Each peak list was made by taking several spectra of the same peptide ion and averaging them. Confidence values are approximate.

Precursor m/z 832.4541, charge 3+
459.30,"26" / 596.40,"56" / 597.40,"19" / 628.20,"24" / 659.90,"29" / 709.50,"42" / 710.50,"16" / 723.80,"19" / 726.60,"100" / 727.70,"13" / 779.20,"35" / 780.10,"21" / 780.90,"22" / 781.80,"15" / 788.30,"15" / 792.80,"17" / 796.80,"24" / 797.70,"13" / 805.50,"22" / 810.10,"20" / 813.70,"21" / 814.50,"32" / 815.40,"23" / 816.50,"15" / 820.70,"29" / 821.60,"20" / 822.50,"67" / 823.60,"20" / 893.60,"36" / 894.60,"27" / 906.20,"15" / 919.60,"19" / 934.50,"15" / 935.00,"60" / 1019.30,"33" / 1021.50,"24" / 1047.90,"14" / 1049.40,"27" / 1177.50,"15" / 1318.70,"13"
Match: Q[-17.0265]TTSNLGHLNKPSIQALIHGLNR, 99%
Backbone bonds with an ion: 10 of 22
Peak labels: y4 459.30, y5 596.40, y6 709.50, y7 822.50, y8 893.60, y12 1318.70, y12^2 659.90, y13^2 723.80, y14^2 780.90, y16^2 906.20, y17^2 935.00, b6 628.20, b10 1049.40, b11 1177.50, b19^2 1019.30, y7-NH3 or b8-NH3 805.50, y9 or a10 1021.50, b20^2 or y19^2 1047.90, y5 M+1 597.40, y6 M+1 710.50, y7 M+1 823.60, y8 M+1 894.60

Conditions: The sample originates from Rattus norvegicus. How were the ions fragmented? By CID. Fragment m/z values are accurate only to about 0.5.